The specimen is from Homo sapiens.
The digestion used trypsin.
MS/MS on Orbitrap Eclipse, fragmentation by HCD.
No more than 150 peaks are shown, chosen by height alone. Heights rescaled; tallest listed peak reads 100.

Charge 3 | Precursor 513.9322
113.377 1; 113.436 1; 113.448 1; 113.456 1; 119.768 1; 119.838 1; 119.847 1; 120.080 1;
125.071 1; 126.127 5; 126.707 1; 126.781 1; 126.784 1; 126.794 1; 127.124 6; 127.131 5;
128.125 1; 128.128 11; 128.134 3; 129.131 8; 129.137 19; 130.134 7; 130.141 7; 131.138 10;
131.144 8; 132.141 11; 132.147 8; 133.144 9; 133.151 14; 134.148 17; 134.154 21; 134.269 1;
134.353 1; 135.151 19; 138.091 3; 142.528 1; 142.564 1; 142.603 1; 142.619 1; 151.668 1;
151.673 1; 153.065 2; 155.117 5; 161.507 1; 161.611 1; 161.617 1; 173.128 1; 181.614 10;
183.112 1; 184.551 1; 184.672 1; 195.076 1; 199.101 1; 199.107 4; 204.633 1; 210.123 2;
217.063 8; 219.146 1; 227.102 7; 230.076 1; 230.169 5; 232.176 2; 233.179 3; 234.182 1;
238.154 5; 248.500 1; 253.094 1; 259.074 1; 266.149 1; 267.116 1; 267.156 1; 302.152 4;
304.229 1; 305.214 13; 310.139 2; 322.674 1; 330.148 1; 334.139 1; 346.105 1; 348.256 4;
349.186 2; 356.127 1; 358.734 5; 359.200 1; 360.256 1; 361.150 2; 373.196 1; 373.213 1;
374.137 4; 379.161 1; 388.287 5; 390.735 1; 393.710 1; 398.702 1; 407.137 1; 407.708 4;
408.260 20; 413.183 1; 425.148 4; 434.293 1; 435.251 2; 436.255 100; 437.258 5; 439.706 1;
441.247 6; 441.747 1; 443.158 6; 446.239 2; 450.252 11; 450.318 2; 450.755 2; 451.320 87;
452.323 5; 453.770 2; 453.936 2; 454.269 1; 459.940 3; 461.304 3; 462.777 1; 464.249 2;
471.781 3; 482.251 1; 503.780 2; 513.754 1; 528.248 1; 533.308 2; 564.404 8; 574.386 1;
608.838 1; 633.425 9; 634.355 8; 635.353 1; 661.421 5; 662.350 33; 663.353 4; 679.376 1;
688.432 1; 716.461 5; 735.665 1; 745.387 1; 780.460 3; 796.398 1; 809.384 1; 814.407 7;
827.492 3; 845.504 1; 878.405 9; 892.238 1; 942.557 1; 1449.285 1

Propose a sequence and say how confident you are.
[TMTpro]-MPEM[Oxidation]S[Phospho]IK[TMTpro]
Confidence in the match: almost certain, 99%

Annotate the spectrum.
y1 (451.320), y2 (564.404), b1 (436.255), b2 (533.308), b3 (662.350), b4 (809.384), y1-17 (434.293), y3-98 (633.425), y4-98 (780.460), y4-98^2 (390.735), y6-98^2 (503.780), b4-64 (745.387), b5-98 (878.405), a1 (408.260), a3 (634.355), int PE-28 (199.107), int PE (227.102), int PEM[Oxidation]-18 (356.127), int PEM[Oxidation] (374.137), whole tag (305.214), tag reporter (126.127), tag reporter (127.124), tag reporter (127.131), tag reporter (128.125), tag reporter (128.128), tag reporter (128.134), tag reporter (129.131), tag reporter (129.137), tag reporter (130.134), tag reporter (130.141), tag reporter (131.138), tag reporter (131.144), tag reporter (132.141), tag reporter (132.147), tag reporter (133.144), tag reporter (133.151), tag reporter (134.148), tag reporter (134.154), tag reporter (135.151), b1 M+1 (437.258), y1 M+1 (452.323), a3 M+1 (635.353), b3 M+1 (663.353)

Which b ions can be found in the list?
b1, b2, b3 and b4.

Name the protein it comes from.
Neuroblast differentiation-associated protein AHNAK (AHNAK, Q09666), residues 1441 to 1447.